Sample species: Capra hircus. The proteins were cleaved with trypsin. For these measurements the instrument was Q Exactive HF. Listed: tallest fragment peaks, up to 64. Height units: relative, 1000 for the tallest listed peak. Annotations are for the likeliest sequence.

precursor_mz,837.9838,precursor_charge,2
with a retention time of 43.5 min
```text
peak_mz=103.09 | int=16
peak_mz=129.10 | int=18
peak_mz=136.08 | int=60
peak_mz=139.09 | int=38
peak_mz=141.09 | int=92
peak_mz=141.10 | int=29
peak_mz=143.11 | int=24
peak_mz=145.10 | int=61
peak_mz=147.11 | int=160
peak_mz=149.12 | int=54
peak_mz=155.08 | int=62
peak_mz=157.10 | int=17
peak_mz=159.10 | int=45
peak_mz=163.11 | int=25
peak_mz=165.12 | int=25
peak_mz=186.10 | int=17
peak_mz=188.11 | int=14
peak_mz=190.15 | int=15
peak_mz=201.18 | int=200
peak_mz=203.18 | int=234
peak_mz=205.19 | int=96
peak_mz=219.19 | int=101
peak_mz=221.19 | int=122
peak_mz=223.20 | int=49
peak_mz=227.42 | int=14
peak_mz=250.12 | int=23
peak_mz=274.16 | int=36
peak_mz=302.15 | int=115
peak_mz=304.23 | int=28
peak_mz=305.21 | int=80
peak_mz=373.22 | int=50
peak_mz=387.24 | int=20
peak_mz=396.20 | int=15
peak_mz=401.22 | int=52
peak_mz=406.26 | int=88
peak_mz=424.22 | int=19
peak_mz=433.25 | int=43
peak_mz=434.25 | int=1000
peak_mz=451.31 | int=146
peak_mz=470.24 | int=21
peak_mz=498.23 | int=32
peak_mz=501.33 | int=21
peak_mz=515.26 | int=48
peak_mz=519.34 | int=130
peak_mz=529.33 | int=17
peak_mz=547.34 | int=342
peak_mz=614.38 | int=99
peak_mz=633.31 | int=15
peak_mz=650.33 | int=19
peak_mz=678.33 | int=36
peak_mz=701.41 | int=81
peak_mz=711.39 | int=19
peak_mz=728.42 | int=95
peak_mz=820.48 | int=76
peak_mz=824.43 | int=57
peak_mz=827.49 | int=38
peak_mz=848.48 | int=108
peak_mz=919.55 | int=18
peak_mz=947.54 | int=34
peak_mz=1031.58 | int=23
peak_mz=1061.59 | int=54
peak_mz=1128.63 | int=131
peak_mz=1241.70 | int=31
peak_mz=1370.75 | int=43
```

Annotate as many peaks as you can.
136.08: imm(Y), 155.08: internal-PG, 302.15: internal-PGF, 305.21: whole tag, 401.22: internal-PGFV, 406.26: a1, 434.25: b1, 451.31: y1, 515.26: internal-PGFVN, 519.34: a2, 529.33: b2-18, 547.34: b2, 614.38: y2, 678.33: internal-PGFVNY, 701.41: b4, 711.39: y3-17, 728.42: y3, 820.48: a5, 827.49: y4, 848.48: b5, 919.55: a6, 947.54: b6, 1031.58: y6, 1061.59: b7, 1128.63: y7, 1241.70: y8

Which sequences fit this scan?
[iTRAQ8plex]-ELPGFVNYK[iTRAQ8plex] [very strong]

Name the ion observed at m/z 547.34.
The identity of the m/z 547.34 peak is b2: the first 2 residues (EL), charge 1+.

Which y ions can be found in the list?
y1, y2, y3, y4, y6, y7 and y8.

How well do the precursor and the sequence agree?
The theoretical m/z is 837.9874, which gives an error of -4.3 ppm.